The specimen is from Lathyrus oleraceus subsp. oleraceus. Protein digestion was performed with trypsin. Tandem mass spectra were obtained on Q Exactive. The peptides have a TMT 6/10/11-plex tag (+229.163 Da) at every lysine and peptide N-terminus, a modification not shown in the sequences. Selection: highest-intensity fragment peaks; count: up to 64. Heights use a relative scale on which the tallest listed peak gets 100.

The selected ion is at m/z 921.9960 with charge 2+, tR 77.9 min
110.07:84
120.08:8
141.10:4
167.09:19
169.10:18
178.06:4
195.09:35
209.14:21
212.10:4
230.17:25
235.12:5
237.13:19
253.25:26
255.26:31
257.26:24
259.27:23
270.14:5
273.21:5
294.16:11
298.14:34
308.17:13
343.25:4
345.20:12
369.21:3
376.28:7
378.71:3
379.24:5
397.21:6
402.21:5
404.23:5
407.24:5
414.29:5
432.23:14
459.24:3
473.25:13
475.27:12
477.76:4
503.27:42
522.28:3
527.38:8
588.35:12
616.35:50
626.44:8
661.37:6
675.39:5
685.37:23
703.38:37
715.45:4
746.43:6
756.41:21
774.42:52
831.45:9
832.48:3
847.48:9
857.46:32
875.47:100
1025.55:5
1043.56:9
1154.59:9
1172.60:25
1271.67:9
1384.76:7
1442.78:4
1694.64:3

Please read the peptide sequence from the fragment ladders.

For the precursor at m/z 921.9960 in charge state 2+, the neutral mass is 1841.977 Da.

The b ladder begins at 1.007 (a proton) and is read from the N-terminus:
b1 345.20: +344.19 = D with the terminal +229.16
b2 432.23: +87.03 = S
b3 503.27: +71.04 = A
b4 616.35: +113.08 = L/I
b5 703.38: +87.03 = S
b6 774.42: +71.04 = A
b7 875.47: +101.05 = T
b9 1043.56: +168.09 = a gap that fits A + P (order open)
b10 1172.60: +129.04 = E
b11 1271.67: +99.07 = V
b12 1384.76: +113.09 = L/I
Taking water and the last b ion from MH+ leaves 440.21 = unidentified residues

Partial sequence: DSALSAT[gap 168.09]EVL[gap 440.21]. L stands for leucine or isoleucine, which have the same mass.

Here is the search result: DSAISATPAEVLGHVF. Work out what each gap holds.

168.09 = PA (calculated 168.090)
440.21 = GHVF (calculated 440.217)
Calculated mass 1841.973 Da; observed 1841.977 Da.

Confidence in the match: 99%
Marked peaks:
402.21: y3
459.24: y4
345.20: b1
432.23: b2
503.27: b3
616.35: b4
703.38: b5
774.42: b6
875.47: b7
1043.56: b9
1172.60: b10
1271.67: b11
1384.76: b12
685.37: b5-H2O
756.41: b6-H2O
857.46: b7-H2O
1025.55: b9-H2O
1154.59: b10-H2O
404.23: a2
475.27: a3
588.35: a4
675.39: a5
746.43: a6
847.48: a7
141.10: int PA-CO
167.09: int GH-CO
169.10: int PA
195.09: int GH
209.14: int HV-CO
237.13: int HV
270.14: int ATP
294.16: int GHV
298.14: int PAE
308.17: int LGH
397.21: int PAEV
407.24: int VLGH
110.07: imm. H
120.08: imm. F
230.17: intact tag